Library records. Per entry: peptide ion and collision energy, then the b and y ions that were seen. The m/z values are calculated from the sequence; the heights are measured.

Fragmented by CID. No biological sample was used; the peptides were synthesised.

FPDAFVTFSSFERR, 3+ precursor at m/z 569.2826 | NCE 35
166.1137 : 3 y2^2+
245.1284 : 5 b2
331.2201 : 3 y2
360.1554 : 2 b3
431.1925 : 6 b4
460.2627 : 2 y3
464.7354 : 11 y7^2+
515.2593 : 17 y8^2+
564.7935 : 10 y9^2+
638.3276 : 29 y10^2+
673.8462 : 29 y11^2+
677.3293 : 3 b6
694.3631 : 2 y5
731.3597 : 100 y12^2+
766.3644 : 5 b13^2+
778.3770 : 3 b7
779.8860 : 60 y13^2+
781.3951 : 13 y6

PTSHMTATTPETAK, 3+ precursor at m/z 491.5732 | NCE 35
199.1077 : 3 b2
273.1501 : 23 y5^2+
277.6232 : 13 b5^2+
319.1976 : 29 y3
323.6740 : 6 y6^2+
328.1471 : 45 b6^2+
363.6656 : 32 b7^2+
374.1978 : 6 y7^2+
414.1895 : 23 b8^2+
423.1987 : 26 b4
448.2402 : 3 y4
460.2402 : 16 y9^2+
464.7133 : 26 b9^2+
525.7604 : 6 y10^2+
545.2930 : 100 y5
554.2391 : 10 b5
594.2899 : 6 y11^2+
628.2848 : 6 b12^2+
637.8059 : 13 y12^2+
646.3406 : 39 y6
655.2868 : 10 b6
663.8033 : 6 b13^2+
688.3297 : 39 y13^2+
726.3239 : 10 b7
747.3883 : 42 y7
818.4254 : 35 y8
827.3716 : 6 b8
919.4731 : 10 y9
928.4193 : 6 b9

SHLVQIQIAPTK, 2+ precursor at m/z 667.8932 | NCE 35
225.0982 : 40 b2
248.1605 : 3 y2
329.2001 : 1 y6^2+
338.1823 : 72 b3
345.2133 : 46 y3
403.7296 : 2 b7^2+
416.2504 : 42 y4
437.2507 : 27 b4
449.7715 : 2 y8^2+
460.2716 : 2 b8^2+
495.7902 : 2 b9^2+
499.3057 : 2 y9^2+
529.3344 : 16 y5
544.3166 : 7 b10^2+
555.8477 : 7 y10^2+
565.3093 : 23 b5
594.8404 : 9 b11^2+
624.3771 : 22 y11^2+
657.3930 : 25 y6
678.3933 : 18 b6
770.4771 : 44 y7
806.4519 : 19 b7
898.5356 : 75 y8
919.5359 : 42 b8
990.5731 : 74 b9
997.6041 : 100 y9
1087.6259 : 1 b10
1110.6881 : 99 y10
1188.6736 : 7 b11

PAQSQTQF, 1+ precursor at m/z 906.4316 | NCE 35
294.1448 : 2 y2
297.1557 : 26 b3
384.1878 : 8 b4
395.1925 : 7 y3
512.2463 : 59 b5
523.2511 : 3 y4
610.2831 : 14 y5
613.2940 : 31 b6
738.3417 : 13 y6
741.3526 : 100 b7
809.3788 : 3 y7